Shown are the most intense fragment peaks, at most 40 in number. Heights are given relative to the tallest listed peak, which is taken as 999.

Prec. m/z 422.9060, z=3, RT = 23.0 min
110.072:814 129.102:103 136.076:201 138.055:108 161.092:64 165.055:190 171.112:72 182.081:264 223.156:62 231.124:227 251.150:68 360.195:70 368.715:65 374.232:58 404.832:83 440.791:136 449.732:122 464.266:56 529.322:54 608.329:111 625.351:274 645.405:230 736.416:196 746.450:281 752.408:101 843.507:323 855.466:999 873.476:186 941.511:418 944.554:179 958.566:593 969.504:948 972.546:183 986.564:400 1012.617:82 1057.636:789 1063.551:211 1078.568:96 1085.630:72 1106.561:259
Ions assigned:
mz,ion
182.081,y1 +Y
608.329,b5
736.416,b6 +K
368.715,b6^2
873.476,b7 +H
986.564,b8 +I
1085.630,b9 +V
360.195,b6-17^2
855.466,b7-18
958.566,a8
1057.636,a9
110.072,imm(H)
136.076,imm(Y)
Best hit: RQVSHKHIVY (near certain)
Formula: C57H91N19O14
Calculated mass: 1265.6993 Da
Bond coverage: 5 of 9
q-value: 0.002
Taxon: Homo sapiens
Precursor neutral mass: 1265.696 Da

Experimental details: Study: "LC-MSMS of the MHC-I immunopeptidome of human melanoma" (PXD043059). The biological source of the sample is Homo sapiens. Experimental condition: extract: MHC class I immunoprecipitated peptides. These are peptides measured without any protease digest. Recorded on orbitrap.